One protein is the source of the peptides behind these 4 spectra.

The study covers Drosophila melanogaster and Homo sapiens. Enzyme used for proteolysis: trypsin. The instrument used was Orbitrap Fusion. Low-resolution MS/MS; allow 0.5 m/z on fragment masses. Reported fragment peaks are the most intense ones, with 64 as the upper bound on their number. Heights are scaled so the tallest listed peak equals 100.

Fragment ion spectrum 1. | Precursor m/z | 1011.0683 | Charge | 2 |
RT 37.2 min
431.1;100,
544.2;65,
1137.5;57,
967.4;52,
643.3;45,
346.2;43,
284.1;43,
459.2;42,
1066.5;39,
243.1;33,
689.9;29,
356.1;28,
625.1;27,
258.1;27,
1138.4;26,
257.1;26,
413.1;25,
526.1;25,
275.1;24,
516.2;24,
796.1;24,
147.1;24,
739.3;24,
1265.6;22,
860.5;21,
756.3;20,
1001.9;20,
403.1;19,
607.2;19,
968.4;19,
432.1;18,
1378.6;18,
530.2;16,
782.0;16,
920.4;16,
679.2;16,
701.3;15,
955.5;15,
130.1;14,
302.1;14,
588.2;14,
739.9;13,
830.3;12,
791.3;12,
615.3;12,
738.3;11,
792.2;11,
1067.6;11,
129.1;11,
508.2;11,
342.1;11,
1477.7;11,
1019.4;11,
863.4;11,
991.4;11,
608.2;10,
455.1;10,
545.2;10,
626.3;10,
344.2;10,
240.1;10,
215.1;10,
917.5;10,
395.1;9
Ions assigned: 431.1 -> b4, 544.2 -> b5, 1137.5 -> y10, 967.4 -> y8, 643.3 -> b6, 346.2 -> y3, 284.1 -> b3-H2O, 459.2 -> y4, 1066.5 -> y9, 689.9 -> y12^2+, 258.1 -> y2-NH3, 1138.4 -> y10 M+1, 257.1 -> y2-H2O, 413.1 -> b4-H2O, 526.1 -> b5-H2O, 275.1 -> y2, 516.2 -> a5, 796.1 -> y14^2+, 147.1 -> y1, 1265.6 -> y11, 860.5 -> y15^2+, 756.3 -> b7, 1001.9 -> precursor-H2O^2+, 403.1 -> a4, 968.4 -> y8 M+1, 432.1 -> b4 M+1, 1378.6 -> y12, 782.0 -> b14^2+, 701.3 -> y6, 955.5 -> b9, 130.1 -> y1-NH3, 302.1 -> b3, 588.2 -> y5, 830.3 -> y7, 615.3 -> a6, 738.3 -> b7-H2O, 1067.6 -> y9 M+1, 1477.7 -> y13, 545.2 -> b5 M+1
Ranking:
1) STLEIVLQAVHELELAQK, near certain

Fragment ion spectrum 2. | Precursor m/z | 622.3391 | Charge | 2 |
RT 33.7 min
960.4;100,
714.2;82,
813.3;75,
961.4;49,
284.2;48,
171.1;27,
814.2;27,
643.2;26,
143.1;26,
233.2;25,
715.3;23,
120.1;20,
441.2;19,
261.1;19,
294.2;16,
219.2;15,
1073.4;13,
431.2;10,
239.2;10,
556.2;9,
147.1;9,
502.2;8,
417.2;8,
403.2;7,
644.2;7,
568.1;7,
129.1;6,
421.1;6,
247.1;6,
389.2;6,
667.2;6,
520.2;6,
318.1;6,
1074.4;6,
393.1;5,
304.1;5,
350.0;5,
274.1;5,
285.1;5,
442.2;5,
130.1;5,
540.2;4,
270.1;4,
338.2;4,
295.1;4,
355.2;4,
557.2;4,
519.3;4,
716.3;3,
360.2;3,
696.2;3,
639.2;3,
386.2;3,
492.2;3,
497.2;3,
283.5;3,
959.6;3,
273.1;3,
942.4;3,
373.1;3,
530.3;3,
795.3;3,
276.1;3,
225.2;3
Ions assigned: 960.4 -> y8, 714.2 -> y6, 813.3 -> y7, 961.4 -> y8 M+1, 284.2 -> b3, 171.1 -> b2, 814.2 -> y7 M+1, 643.2 -> y5, 143.1 -> a2, 715.3 -> y6 M+1, 120.1 -> imm. F, 441.2 -> y3, 294.2 -> y2, 1073.4 -> y9, 431.2 -> b4, 556.2 -> y4, 147.1 -> y1, 502.2 -> a5, 403.2 -> a4, 644.2 -> y5 M+1, 1074.4 -> y9 M+1, 442.2 -> y3 M+1, 557.2 -> y4 M+1, 696.2 -> y6-H2O, 942.4 -> y8-H2O, 530.3 -> b5, 795.3 -> y7-H2O, 276.1 -> y2-H2O
Ranking:
1) GLIFVASDFFK, near certain

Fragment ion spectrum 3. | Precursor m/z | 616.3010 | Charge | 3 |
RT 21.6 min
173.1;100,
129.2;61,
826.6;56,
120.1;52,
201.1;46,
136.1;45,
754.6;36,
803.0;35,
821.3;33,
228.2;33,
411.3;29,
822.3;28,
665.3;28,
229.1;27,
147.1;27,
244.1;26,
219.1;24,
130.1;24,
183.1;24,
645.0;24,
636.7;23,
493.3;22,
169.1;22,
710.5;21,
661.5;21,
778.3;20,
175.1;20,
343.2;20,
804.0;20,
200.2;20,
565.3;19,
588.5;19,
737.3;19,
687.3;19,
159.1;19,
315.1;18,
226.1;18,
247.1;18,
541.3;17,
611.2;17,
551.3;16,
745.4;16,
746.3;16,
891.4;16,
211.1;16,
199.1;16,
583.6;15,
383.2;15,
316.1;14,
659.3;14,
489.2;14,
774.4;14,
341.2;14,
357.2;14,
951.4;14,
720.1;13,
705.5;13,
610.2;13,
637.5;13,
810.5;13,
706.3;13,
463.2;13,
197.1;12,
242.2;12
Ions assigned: 129.2 -> y1-H2O, 136.1 -> imm. Y, 228.2 -> b2, 411.3 -> b4-NH3, 147.1 -> y1, 645.0 -> y11^2+, 710.5 -> y12^2+, 200.2 -> a2, 737.3 -> y6, 551.3 -> y4, 211.1 -> b2-NH3, 357.2 -> b3, 951.4 -> y8, 810.5 -> y14^2+
Ranking:
1) LNEAMSSYDVADKLYK, near certain

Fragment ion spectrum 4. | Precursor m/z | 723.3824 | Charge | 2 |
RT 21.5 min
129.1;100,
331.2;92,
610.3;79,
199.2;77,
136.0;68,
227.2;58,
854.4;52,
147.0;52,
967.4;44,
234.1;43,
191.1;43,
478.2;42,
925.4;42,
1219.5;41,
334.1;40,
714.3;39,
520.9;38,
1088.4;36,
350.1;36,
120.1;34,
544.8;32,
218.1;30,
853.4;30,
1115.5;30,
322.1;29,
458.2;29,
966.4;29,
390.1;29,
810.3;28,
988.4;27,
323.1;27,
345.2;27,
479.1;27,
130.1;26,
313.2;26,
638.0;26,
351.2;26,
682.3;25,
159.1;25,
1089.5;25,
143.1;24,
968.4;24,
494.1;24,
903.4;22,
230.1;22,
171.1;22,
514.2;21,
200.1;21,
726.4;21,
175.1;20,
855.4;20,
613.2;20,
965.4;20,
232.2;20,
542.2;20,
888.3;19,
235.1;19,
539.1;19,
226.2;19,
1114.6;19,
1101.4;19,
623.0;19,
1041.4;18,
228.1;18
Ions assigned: 610.3 -> y10^2+, 199.2 -> a2, 136.0 -> imm. Y, 227.2 -> b2, 925.4 -> y8, 1219.5 -> y10, 714.3 -> precursor-H2O^2+, 1088.4 -> y9, 544.8 -> y9^2+, 458.2 -> y4, 810.3 -> y7, 988.4 -> b8, 345.2 -> y3, 682.3 -> y6, 1089.5 -> y9 M+1, 175.1 -> y1, 232.2 -> y2, 1101.4 -> b9
Ranking:
1) IIMYDQSHLLGR, near certain

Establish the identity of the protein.
Ctr9, isoform A (Ctr9, Q7K0X3, Drosophila melanogaster).

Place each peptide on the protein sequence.
IIMYDQSHLLGR (123-134), LNEAMSSYDVADKLYK (506-521), GLIFVASDFFK (545-555), STLEIVLQAVHELELAQK (774-791).

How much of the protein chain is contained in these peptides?
They account for 57 of the protein's 1150 residues (5%).